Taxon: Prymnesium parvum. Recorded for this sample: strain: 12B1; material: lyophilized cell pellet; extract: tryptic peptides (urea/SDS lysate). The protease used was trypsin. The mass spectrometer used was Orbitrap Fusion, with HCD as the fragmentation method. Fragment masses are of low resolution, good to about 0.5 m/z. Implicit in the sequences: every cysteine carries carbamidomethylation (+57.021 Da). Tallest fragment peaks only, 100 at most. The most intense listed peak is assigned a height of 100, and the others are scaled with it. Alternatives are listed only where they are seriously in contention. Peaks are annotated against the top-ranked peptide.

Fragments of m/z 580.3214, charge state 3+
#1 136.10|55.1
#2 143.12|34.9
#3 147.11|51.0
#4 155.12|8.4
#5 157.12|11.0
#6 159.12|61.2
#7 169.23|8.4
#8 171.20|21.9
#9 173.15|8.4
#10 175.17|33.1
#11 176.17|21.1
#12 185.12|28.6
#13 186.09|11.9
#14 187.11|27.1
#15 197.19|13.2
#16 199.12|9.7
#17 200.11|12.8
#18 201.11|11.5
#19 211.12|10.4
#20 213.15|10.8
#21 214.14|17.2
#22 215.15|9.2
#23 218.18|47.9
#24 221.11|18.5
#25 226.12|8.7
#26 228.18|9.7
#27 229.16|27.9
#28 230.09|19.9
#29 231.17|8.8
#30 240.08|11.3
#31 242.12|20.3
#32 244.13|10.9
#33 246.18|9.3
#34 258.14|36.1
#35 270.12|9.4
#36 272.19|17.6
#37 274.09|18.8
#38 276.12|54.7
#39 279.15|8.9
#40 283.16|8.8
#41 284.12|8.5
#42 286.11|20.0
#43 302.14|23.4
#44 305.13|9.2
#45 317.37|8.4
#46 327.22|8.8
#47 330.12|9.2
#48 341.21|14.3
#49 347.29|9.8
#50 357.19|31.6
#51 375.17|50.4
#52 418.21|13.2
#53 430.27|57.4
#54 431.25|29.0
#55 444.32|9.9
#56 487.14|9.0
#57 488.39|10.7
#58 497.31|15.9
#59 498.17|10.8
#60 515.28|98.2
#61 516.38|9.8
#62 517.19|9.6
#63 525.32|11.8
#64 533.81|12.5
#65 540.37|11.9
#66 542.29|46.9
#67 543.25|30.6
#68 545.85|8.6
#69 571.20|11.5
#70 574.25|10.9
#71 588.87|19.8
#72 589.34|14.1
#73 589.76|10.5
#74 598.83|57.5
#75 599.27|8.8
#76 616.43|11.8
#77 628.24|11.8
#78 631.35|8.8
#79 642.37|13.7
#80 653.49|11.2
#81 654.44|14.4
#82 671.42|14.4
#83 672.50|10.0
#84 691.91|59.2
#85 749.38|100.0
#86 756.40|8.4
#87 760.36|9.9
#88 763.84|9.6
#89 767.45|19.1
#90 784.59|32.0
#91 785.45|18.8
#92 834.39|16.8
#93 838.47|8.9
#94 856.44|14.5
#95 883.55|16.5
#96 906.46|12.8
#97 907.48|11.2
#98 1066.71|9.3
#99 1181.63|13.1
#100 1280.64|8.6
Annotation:
  147.11 y1
  218.18 y2
  431.25 y4
  631.35 y6
  856.44 y8
  542.29 y10++
  598.83 y11++
  691.91 y12++
  749.38 y13++
  834.39 y15++
  242.12 b3
  357.19 b4
  883.55 b8
  200.11 y2-H2O
  214.14 a3
  515.28 a5
  159.12 immonium W
Hits:
1. AGLDWIARPQTVNVAK (confidence 99%)
Modifications: none | Calculated mass: 1737.9526 Da | Error: -5.9 ppm | Share of listed intensity explained: 34% | Observed mass: 1737.942 Da